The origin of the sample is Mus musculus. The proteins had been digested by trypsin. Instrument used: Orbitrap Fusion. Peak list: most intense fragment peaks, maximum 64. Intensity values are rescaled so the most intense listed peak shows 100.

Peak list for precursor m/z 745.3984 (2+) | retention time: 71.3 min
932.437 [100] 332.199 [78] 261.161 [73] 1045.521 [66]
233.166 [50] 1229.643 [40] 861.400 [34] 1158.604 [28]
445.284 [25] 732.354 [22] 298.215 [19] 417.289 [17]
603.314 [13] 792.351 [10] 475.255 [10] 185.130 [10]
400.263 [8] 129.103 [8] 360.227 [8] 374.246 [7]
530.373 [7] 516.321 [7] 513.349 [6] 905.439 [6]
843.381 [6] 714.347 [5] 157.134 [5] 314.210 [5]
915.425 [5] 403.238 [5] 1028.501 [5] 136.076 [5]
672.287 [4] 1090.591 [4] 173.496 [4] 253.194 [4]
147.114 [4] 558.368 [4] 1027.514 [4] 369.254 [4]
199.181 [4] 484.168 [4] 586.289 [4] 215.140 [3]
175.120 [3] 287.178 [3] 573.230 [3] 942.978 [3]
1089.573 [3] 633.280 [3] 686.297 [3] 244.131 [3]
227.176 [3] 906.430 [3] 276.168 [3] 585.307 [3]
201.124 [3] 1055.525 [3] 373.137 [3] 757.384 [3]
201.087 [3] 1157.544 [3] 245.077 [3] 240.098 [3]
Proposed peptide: FLALLAEEQDVNK (confidence 99%)
Theoretical neutral mass: 1488.7824 Da | Precursor mass error: -0.1 ppm | Backbone bonds with an ion: 11 of 12 | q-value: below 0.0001 | Observed mass: 1488.782 Da
Interpreted peaks: y1 147.114 | y3 360.227 | y4 475.255 | y5 603.314 | y6 732.354 | y7 861.400 | y8 932.437 | y9 1045.521 | y10 1158.604 | b2 261.161 | b3 332.199 | b4 445.284 | b5 558.368 | b11 1229.643 | y1-H2O 129.103 | y2-NH3 244.131 | y5-H2O 585.307 | y5-NH3 586.289 | y6-H2O 714.347 | y7-H2O 843.381 | y9-H2O 1027.514 | y9-NH3 1028.501 | a2 233.166 | a4 417.289 | a5 530.373 | internal LA-CO 157.134 | internal LA 185.130 | internal LL-CO 199.181 | internal AE 201.087 | internal LL 227.176 | internal LAL 298.215 | internal ALLA 369.254 | internal EQD 373.137